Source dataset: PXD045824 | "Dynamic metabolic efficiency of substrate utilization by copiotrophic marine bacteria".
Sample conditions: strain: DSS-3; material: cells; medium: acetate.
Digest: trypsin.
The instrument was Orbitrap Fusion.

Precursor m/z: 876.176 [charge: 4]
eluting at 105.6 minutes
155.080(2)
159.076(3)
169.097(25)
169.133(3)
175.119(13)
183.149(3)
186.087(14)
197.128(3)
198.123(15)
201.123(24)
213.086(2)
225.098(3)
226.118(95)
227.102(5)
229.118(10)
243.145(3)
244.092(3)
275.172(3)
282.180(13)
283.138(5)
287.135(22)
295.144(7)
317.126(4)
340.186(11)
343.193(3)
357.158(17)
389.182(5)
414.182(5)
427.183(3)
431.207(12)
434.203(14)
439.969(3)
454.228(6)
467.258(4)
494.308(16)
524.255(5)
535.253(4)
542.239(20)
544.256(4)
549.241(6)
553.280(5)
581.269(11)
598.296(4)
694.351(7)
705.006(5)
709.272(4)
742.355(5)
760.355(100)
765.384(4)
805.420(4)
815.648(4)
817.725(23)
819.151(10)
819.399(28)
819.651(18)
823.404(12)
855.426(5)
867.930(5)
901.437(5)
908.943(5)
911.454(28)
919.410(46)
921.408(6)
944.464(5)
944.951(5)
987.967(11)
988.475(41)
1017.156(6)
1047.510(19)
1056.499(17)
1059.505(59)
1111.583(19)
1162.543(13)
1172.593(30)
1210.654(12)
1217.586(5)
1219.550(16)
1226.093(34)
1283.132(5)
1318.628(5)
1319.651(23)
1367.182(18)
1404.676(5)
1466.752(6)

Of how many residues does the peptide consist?
Peptide length = 34 residues.

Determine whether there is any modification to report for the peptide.
Yes, the peptide carries carbamidomethylation on C28 and carbamidomethylation on C31.

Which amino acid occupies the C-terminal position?
Lysine, K.

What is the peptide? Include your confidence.
DLPQMGQPALPELHSAGLNEALGDKPLC(+57.02)GGC(+57.02)GAK
Certainty: 99%

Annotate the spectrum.
m/z 201.123: a2
m/z 229.118: b2
m/z 275.172: y3
m/z 282.180: internal-PAL
m/z 283.138: internal-GQP
m/z 317.126: internal-QMG
m/z 340.186: internal-LPE
m/z 357.158: internal-PQM
m/z 414.182: internal-PQMG
m/z 454.228: b4
m/z 524.255: y10++
m/z 542.239: internal-PQMGQ
m/z 549.241: y6
m/z 709.272: y7
m/z 742.355: y22+++
m/z 817.725: y24+++
m/z 819.151: y32++++
m/z 819.399: y32++++ 13C
m/z 819.651: y32++++ 13C2
m/z 855.426: y25+++
m/z 908.943: y18++
m/z 911.454: y27+++
m/z 919.410: y9
m/z 921.408: b9-NH3
m/z 944.464: y19++
m/z 987.967: y20++
m/z 1047.510: y10
m/z 1056.499: y21++
m/z 1059.505: y31+++
m/z 1162.543: y11
m/z 1217.586: y24-NH3++
m/z 1219.550: y12
m/z 1226.093: y24++
m/z 1283.132: b25-H2O++
Probable second peptide in the scan: TGQFFIAIDPGATSGDR [z=2] - b2 159.076, y1 175.119, b3 287.135, b4 434.203, b5 581.269, b6 694.351, y8 760.355, y12 1172.593, b13 1319.651